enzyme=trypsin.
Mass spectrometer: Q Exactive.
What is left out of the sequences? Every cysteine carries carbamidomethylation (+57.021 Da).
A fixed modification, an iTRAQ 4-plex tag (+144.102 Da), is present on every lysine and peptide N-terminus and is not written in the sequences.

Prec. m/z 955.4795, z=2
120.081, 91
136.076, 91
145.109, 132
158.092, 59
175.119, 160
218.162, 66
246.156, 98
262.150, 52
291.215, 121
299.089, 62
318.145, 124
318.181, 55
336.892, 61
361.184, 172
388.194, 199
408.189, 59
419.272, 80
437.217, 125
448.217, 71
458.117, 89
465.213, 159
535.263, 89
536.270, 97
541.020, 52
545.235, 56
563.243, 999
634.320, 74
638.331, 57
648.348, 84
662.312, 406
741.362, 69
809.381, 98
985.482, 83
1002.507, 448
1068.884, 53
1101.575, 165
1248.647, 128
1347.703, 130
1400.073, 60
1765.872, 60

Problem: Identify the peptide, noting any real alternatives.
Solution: TDSDVFVPYGFLYSR
Match probability: 99%
Lower-ranked matches: -

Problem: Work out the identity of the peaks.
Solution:
  563.243 b4
  1002.507 y8
  662.312 b5
  361.184 b2
  1101.575 y9
  175.119 y1
  465.213 int(PYGF)
  145.109 tag ion
  1347.703 y11
  1248.647 y10
  318.145 int(PYG)
  246.156 b1
  809.381 b6
  136.076 immonium Y
  120.081 immonium F
  985.482 y8-NH3
  634.320 a5
  448.217 b3
  741.362 int(PYGFLY)
  218.162 a1
  408.189 y3-NH3
  158.092 y1-NH3
  545.235 b4-H2O
  318.181 int(GFL)
  262.150 y2

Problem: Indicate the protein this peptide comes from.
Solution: Alpha-(1,3)-fucosyltransferase 4 (Fut4, Q11127), residues 225 to 239.